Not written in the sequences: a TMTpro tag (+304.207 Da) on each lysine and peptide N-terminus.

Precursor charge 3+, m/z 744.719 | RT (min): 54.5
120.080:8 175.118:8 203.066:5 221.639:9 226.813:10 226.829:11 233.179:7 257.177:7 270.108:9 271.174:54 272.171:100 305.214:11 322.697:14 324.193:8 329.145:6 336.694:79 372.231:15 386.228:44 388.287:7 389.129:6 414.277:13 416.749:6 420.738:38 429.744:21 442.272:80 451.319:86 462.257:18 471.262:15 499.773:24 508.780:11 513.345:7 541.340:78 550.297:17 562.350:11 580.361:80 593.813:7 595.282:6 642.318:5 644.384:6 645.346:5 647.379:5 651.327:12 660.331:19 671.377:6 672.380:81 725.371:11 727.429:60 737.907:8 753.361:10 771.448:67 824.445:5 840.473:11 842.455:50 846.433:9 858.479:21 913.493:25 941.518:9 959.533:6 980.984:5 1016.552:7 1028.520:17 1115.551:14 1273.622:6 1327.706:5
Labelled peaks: 120.08: immonium F | 203.07: internal SD | 221.64: b1²⁺ | 271.17: b2²⁺ | 305.21: tag ion | 336.69: b3²⁺ | 386.23: b4²⁺ | 389.13: internal SDAD | 414.28: a1 | 420.74: b5-H2O²⁺ | 429.74: b5²⁺ | 442.27: b1 | 451.32: y1 | 471.26: b6-H2O²⁺ | 499.77: b7-H2O²⁺ | 508.78: b7²⁺ | 513.35: a2 | 541.34: b2 | 550.30: b8-H2O²⁺ | 562.35: y2-H2O | 580.36: y2 | 593.81: b9-H2O²⁺ | 644.38: a3 | 651.33: b10-H2O²⁺ | 660.33: b10²⁺ | 672.38: b3 | 727.43: y3 | 753.36: b12²⁺ | 771.45: b4 | 824.45: y4-H2O | 840.47: b5-H2O | 842.46: y4 | 858.48: b5 | 913.49: y5 | 941.52: b6-H2O | 959.53: b6 | 1016.55: b7 | 1028.52: y6 | 1115.55: y7 | 1273.62: y9
Putative IDs: {"HVMVSTGTSDADFEK": 0.99}
Theoretical neutral mass: 2231.1389 Da | Share of listed intensity explained: 79% | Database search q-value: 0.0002 | Precursor neutral mass: 2231.135 Da

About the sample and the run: Proteolysis was carried out with trypsin. Source instrument: Orbitrap Fusion Lumos.